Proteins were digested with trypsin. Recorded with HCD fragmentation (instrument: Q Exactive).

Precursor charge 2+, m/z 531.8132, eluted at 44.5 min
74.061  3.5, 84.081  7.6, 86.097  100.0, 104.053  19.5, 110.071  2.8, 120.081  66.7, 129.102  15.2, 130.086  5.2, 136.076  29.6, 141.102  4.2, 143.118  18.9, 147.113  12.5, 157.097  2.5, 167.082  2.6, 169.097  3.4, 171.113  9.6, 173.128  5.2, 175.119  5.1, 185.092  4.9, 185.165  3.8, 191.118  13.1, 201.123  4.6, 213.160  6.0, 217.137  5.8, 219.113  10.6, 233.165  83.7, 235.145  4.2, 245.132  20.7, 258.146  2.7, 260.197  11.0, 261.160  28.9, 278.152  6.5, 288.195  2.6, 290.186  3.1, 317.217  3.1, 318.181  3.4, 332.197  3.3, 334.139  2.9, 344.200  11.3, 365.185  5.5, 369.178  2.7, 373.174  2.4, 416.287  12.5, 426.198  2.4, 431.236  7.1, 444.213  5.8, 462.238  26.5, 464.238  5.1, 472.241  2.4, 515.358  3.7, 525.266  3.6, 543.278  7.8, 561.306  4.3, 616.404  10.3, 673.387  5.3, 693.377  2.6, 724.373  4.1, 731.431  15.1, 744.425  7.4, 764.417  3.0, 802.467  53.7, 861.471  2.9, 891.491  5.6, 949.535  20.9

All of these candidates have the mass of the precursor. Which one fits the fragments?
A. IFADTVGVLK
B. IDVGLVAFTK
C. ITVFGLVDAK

IFADTVGVLK (A).

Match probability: 99%
Peak annotations: 147.113 y1 | 260.197 y2 | 416.287 y4 | 515.358 y5 | 616.404 y6 | 731.431 y7 | 802.467 y8 | 949.535 y9 | 261.160 b2 | 332.197 b3 | 129.102 y1-H2O | 130.086 y1-NH3 | 233.165 a2 | 157.097 internal-VG | 173.128 internal-TV-CO | 185.165 internal-VL-CO | 191.118 internal-FA-CO | 201.123 internal-TV | 213.160 internal-VL | 219.113 internal-FA | 258.146 internal-TVG | 334.139 internal-FAD | 373.174 internal-DTVG | 74.061 immonium T | 84.081 immonium K-NH3 | 86.097 immonium L/I | 120.081 immonium F
Looks chimeric with: DDKFETMYVPSMK [z=3] - 278.152 y2 | 365.185 y3 | 462.238 y4 | 561.306 y5 | 724.373 y6